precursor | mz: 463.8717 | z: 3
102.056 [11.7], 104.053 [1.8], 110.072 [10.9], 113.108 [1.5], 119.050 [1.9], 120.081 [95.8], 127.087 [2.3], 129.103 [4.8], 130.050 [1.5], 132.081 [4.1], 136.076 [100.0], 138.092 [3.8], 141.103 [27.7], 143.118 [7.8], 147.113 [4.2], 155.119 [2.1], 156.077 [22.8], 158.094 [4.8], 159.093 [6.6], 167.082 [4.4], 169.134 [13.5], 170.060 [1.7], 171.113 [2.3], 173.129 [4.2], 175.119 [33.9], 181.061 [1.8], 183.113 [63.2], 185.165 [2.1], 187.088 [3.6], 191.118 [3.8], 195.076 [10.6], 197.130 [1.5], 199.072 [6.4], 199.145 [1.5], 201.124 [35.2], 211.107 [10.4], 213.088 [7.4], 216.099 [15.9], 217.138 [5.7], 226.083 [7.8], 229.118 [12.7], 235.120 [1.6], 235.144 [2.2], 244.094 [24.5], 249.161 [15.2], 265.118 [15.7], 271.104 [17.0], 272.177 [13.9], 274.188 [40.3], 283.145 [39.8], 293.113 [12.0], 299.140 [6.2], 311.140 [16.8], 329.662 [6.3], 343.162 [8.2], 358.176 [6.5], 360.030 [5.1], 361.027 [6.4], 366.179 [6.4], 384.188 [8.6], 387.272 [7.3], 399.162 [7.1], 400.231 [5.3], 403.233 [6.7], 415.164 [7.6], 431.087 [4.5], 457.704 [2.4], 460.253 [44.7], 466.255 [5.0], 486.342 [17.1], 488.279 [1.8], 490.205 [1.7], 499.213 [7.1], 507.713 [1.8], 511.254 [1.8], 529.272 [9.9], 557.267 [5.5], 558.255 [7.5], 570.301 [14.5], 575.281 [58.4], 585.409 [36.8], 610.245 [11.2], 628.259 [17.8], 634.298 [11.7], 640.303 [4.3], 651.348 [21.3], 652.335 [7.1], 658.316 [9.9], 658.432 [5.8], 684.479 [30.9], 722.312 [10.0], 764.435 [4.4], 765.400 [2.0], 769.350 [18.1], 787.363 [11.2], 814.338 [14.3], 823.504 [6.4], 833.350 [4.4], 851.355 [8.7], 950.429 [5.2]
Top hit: EVFYEM(+15.99)N(+0.98)GEVR, near certain
PTMs: oxidation on M6 and deamidation on N7
Elemental formula: C60H88N14O22S
Theoretical neutral mass: 1388.5918 Da
Mass error: +1.0 ppm
Taxon: Sordaria macrospora
Measured neutral mass: 1388.593 Da
Residues the ladder does not order: E1-V2
Annotation: 175.119 = y1, 274.188 = y2, 403.233 = y3, 460.253 = y4, 575.281 = y5, 722.312 = y6, 851.355 = y7, 507.713 = y8++, 229.118 = b2, 158.094 = y1-NH3, 557.267 = y5-H2O, 558.255 = y5-NH3, 658.316 = y6-CH4SO, 787.363 = y7-CH4SO, 833.350 = y7-H2O, 950.429 = y8-CH4SO, 211.107 = b2-H2O, 358.176 = b3-H2O, 102.056 = a1, 201.124 = a2, 104.053 = immonium M, 120.081 = immonium F, 136.076 = immonium Y

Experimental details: Sample origin: Sordaria macrospora. Sample conditions: material: mycelium; medium: Sordaria Westergaard's medium with 50 nM biotin and 40 mg/L arginine; time: 4 days growth; treatment: biotin boost 10 µM, 30 min; extract: biotin affinity purification (Strep-Tactin). The digestion used trypsin. Instrument = Q Exactive HF. Note that fragments of known charge are reported as if singly charged.